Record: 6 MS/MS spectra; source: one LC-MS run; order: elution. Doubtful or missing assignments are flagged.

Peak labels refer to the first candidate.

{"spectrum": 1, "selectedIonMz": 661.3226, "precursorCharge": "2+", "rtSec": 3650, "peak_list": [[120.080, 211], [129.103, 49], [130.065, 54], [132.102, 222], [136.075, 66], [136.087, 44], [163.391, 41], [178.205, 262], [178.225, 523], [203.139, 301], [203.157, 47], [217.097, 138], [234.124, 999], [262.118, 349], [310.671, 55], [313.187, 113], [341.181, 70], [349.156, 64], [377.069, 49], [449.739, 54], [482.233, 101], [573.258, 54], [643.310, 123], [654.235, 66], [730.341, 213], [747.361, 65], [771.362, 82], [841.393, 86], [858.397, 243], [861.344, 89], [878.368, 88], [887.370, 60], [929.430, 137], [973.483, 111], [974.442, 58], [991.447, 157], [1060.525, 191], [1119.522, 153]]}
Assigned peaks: 132.102 [y1 +L], 203.139 [y2 +A], 973.483 [y8], 1060.525 [y9 +S], 262.118 [b2 +NF], 878.368 [b7], 991.447 [b8 +I], 313.187 [y3-H2O], 449.739 [y7-H2O 2+], 861.344 [b7-NH3], 234.124 [a2], 120.080 [F immonium]
Rank 1: NFSGK(+114.04)DDIQAL
Probability correct: 99%
Alternatives: n/a
Modified residues: a diglycine remnant of ubiquitin on K5
Stretches of unproven order: N1-F2, G4-D7

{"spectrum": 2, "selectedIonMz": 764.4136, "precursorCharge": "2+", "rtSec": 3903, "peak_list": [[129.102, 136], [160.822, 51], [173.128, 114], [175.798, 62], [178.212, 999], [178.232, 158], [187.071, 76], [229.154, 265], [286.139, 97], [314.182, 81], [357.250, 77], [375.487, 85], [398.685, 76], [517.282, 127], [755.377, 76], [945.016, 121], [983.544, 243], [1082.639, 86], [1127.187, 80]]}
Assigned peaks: 229.154 [y2 +PL], 357.250 [y3 +K], 517.282 [y4 +C(+57.02)], 187.071 [b2 +DA], 286.139 [b3 +V]
Rank 1: DAVAK(+114.04)AVLEC(+57.02)KPL
Probability correct: 90%
Alternatives: n/a
Modified residues: a diglycine remnant of ubiquitin on K5 and carbamidomethylation on C10
Stretches of unproven order: D1-A2, A4-E9, P12-L13

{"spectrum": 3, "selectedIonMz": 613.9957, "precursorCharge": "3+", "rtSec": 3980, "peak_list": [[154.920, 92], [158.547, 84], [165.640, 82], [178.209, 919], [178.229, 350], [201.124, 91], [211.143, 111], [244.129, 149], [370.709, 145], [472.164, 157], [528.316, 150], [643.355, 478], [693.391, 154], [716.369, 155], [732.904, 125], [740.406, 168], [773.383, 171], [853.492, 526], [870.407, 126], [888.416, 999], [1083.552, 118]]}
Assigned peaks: 716.369 [y7], 773.383 [y8 +G], 888.416 [y9 +N(+0.98)], 643.355 [b4], 740.406 [b5 +P], 370.709 [b5 2+], 853.492 [b6 +L], 870.407 [y9-H2O], 1083.552 [y11-NH3], 211.143 [int. IP]
Rank 1: TK(+114.04)WIPLVN(+0.98)GGTTQGPR
Probability correct: 65%
Alternatives: n/a

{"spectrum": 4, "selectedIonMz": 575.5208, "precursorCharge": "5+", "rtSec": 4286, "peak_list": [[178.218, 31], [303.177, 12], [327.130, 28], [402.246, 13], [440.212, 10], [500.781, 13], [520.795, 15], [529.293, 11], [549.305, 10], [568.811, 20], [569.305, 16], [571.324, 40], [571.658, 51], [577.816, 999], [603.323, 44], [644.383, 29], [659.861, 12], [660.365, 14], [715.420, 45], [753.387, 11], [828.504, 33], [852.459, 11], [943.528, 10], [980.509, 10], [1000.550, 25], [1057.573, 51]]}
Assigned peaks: no ion series assigned
Rank 1: unknown

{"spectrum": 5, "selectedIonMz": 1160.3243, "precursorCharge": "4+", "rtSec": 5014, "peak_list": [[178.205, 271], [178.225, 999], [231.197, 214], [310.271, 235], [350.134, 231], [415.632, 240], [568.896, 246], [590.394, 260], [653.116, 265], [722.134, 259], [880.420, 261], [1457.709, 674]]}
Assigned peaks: 1457.709 [y24 2+]
Rank 1: MLEVFSSENTYLPVLQDASYVVSVIEQILHYM(+15.99)IHNGYYR as its M+1 isotope
Probability correct: 45%
Alternatives: M(+15.99)LEVFSSENTYLPVLQDASYVVSVIEQILHYMIHNGYYR as its M+1 isotope (prob. 15%)
The site of the modification is ambiguous.

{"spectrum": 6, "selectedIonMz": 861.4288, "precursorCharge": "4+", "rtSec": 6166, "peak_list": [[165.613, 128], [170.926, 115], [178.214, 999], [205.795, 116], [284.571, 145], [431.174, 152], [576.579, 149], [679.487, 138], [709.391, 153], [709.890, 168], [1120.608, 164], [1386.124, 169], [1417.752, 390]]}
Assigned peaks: 1120.608 [y8], 1417.752 [y11 +PLS], 709.391 [y11 2+], 431.174 [b4], 709.890 [y11 2+ isotope]
Rank 1: SDVEIPATVTAFSFEDDTVPLSPLK(+114.04)YMAQR as its M+1 isotope
Probability correct: 60%
Alternatives: n/a

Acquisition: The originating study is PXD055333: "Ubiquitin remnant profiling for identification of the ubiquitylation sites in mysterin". Sample species: Homo sapiens. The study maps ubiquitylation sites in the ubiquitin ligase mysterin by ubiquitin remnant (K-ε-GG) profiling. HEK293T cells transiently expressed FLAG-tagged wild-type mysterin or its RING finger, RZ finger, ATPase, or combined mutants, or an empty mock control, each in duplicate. Recorded for this sample: strain: HEK293T; material: cells; genotype: mysterin wild type overexpression; extract: K-ε-GG ubiquitin remnant peptide enrichment. The protease used was trypsin. The instrument in this experiment was Orbitrap Fusion Lumos; ions were fragmented by HCD.